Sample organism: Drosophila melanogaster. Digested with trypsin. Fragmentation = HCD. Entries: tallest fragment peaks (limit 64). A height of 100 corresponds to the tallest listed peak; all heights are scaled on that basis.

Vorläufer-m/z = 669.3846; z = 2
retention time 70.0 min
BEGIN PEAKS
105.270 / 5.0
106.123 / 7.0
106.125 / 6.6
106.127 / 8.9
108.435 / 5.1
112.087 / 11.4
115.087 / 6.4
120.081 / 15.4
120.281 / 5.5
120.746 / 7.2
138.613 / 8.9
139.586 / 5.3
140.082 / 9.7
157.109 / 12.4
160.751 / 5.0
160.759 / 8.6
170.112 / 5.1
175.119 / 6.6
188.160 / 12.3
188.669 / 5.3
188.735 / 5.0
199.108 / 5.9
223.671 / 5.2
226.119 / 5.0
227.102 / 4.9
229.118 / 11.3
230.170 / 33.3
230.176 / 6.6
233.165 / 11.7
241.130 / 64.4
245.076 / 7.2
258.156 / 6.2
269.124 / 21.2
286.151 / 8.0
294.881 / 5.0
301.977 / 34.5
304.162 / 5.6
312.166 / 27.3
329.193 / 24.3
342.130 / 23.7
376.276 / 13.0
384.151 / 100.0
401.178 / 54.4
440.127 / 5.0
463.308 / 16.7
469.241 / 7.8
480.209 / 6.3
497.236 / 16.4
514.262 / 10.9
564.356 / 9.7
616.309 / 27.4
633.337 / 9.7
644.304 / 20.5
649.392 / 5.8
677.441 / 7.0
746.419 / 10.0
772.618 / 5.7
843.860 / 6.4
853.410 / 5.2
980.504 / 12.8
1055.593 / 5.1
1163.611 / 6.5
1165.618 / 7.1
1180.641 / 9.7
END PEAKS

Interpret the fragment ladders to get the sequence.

The precursor is at m/z 669.3846, its charge is 2+, and its neutral mass is 1336.755 Da.

The y ions, taken from the C-terminus, build up from water plus a proton (19.018):
y1 376.276: +357.258 = K(+229.16)
y2 463.308: +87.032 = S
y3 564.356: +101.048 = T
y4 677.441: +113.085 = L/I
Between the last y ion and the whole peptide (MH+): 660.32 = an unread stretch

b ladder (N-terminus first), start = proton (1.007):
b2 286.151: +285.144 = a gap (could be E + R, or V + W, in either order)
b3 401.178: +115.027 = D
b4 514.262: +113.084 = L/I

The complement of y 677.441 lies 147.07 from b 514.262: F

Sequence with mass gaps: {285.144}DLFLTSK(tmt). I and L are not distinguished.

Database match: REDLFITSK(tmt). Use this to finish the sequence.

285.144 = RE (calculated 285.144)
Peptide mass: 1336.755 Da (calculated).

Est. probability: 0.99
Peak identities: R-NH3 immonium (112.087) | F immonium (120.081) | intact tag (230.170) | a2 (258.156) | b2-NH3 (269.124) | b2 (286.151) | y1 (376.276) | b3-NH3 (384.151) | b3 (401.178) | y2 (463.308) | b4-NH3 (497.236) | b4 (514.262) | y3 (564.356) | b5-NH3 (644.304) | y4 (677.441)